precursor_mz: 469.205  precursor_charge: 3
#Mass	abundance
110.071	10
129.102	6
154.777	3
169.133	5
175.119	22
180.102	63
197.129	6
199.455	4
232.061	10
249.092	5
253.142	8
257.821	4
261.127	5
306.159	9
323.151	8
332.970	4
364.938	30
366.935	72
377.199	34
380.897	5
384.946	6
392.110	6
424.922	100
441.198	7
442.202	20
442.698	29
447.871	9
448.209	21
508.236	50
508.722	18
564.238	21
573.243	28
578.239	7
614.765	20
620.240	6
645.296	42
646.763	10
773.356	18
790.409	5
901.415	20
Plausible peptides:
1. LM(ox)EDQQHMAMR (high)
Bond coverage: 10 of 10; Protein: MHC class II regulatory factor RFX1 (RFX1, P22670); Residues: 520-530; Species: Homo sapiens; Measured neutral mass: 1404.593 Da
Identified fragments:
- 508.24: y4
- 645.30: y5
- 377.20: y3
- 442.70: y7-NH3^2
- 573.24: y9^2
- 175.12: y1
- 564.24: y9-H2O^2
- 614.77: y10-CH4SO^2
- 901.42: y7
- 508.72: y8^2
- 773.36: y6
- 646.76: y10^2
- 110.07: imm H
- 447.87: parent-CH4SO^3
- 306.16: y2
- 323.15: y5^2
- 441.20: b4-CH4SO
- 197.13: b2-CH4SO
- 392.11: M(ox)ED internal
- 261.13: b2

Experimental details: The sample was obtained from Homo sapiens. Proteolysis: trypsin. Fragmentation by HCD.